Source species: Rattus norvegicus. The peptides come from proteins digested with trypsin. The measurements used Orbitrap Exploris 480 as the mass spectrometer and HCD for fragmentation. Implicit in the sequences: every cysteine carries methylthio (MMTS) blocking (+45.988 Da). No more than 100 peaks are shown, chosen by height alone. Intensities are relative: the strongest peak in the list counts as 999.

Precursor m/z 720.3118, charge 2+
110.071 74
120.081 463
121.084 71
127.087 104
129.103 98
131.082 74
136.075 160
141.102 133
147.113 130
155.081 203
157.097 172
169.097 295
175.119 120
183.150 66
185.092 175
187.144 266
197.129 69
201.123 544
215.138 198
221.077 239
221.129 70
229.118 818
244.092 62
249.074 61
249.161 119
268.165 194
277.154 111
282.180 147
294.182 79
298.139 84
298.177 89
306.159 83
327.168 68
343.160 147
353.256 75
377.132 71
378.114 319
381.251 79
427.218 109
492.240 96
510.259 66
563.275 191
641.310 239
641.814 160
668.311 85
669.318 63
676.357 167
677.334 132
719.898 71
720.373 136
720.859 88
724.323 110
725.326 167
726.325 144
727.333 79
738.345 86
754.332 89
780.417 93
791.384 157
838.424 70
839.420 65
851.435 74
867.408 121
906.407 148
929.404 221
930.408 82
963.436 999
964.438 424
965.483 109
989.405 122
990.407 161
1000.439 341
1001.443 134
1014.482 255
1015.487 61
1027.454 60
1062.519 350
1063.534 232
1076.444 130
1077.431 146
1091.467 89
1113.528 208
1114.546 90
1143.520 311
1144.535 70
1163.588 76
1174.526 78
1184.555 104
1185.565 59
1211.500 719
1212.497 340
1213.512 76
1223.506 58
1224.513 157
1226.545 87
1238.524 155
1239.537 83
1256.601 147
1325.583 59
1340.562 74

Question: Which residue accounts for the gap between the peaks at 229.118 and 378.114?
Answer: Between the peaks lies a gap of 148.996, matching cysteine (C) with methylthio (MMTS) blocking, for which the residue mass is 148.997.

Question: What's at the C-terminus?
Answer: Arginine, written R.

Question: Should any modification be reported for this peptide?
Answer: No modification to report.

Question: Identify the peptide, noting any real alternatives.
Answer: VECVGDDIAWMR, probability 99%

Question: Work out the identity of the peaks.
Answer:
y1: 175.119
y2: 306.159
y3: 492.240
y4: 563.275
y5: 676.357
y6: 791.384
y7: 906.407
y8: 963.436
y10: 1211.500
b2: 229.118
b3: 378.114
a2: 201.123
y8 isotope: 964.438
y10 isotope: 1212.497

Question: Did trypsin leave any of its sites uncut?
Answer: No, none.

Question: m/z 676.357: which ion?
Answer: The peak at m/z 676.357 comes from y5, that is, the last 5 residues (IAWMR), charge 1+.

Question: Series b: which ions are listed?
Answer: b2 and b3.

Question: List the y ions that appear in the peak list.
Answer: y1, y2, y3, y4, y5, y6, y7, y8 and y10.